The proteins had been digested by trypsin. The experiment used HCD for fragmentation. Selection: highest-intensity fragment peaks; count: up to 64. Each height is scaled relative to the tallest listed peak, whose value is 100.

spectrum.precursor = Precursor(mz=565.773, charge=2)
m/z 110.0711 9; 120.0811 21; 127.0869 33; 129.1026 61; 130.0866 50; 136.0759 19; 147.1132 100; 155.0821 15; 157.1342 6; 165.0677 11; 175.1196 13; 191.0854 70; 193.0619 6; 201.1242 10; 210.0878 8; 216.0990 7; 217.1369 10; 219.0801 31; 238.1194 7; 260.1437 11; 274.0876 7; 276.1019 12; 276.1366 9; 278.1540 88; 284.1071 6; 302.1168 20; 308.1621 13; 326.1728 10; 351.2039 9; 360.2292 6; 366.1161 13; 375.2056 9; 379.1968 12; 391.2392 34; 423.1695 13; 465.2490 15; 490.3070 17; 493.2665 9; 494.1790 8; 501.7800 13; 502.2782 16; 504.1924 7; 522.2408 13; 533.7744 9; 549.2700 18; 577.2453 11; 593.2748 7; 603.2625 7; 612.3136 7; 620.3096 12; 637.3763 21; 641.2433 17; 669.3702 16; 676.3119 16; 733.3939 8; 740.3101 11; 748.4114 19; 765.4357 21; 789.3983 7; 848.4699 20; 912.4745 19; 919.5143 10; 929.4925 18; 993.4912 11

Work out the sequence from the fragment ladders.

Converting the precursor at m/z 565.773 (2+) to neutral mass gives 1129.531 Da.

Take water plus a proton (19.018) as the start and read the y series from the C-terminus:
y1 147.1132: +128.0954 = K
y2 278.1540: +131.0408 = M
y3 391.2392: +113.0852 = L/I
y4 490.3070: +99.0678 = V
y5 637.3763: +147.0693 = F
y6 765.4357: +128.0594 = Q
y7 912.4745: +147.0388 = M(+15.99)
Taking the last y ion from MH+ leaves 218.06 = possibly A + M(+15.99), or M + S

b series | from N-terminus | start H+ (1.007):
b2 219.0801: +218.0728 = possibly A + M(+15.99), or M + S
b3 366.1161: +147.0360 = M(+15.99)
b4 494.1790: +128.0629 = Q
b5 641.2433: +147.0643 = F
b6 740.3101: +99.0668 = V
From the final b ion to the whole peptide (MH+ minus water): 372.22 = residues not identified by this step

From these steps alone: (218.0728 Da)M[Oxidation]QFVLMK. L = Leu or Ile.

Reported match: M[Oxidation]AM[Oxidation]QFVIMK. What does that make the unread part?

- M[Oxidation]A: calculated 218.073, observed 218.0728
The peptide's calculated mass is 1129.533 Da.

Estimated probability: 99%
Ion assignments:
y1	147.1132
y2	278.1540
y3	391.2392
y4	490.3070
y5	637.3763
y6	765.4357
y7	912.4745
b2	219.0801
b3	366.1161
b4	494.1790
b5	641.2433
b6	740.3101
y1-H2O	129.1026
y1-NH3	130.0866
y2-H2O	260.1437
y6-NH3	748.4114
y7-CH4SO	848.4699
y8-CH4SO	919.5143
b2-CH4SO	155.0821
b3-CH4SO	302.1168
b5-CH4SO	577.2453
b6-CH4SO	676.3119
b7-CH4SO	789.3983
a2	191.0854
p-CH4SO++	533.7744
M[Oxidation]Q internal	276.1019
QF internal	276.1366
FVI internal	360.2292
QFV internal	375.2056
M[Oxidation]QF internal	423.1695
M[Oxidation]QFV internal	522.2408
F immonium	120.0811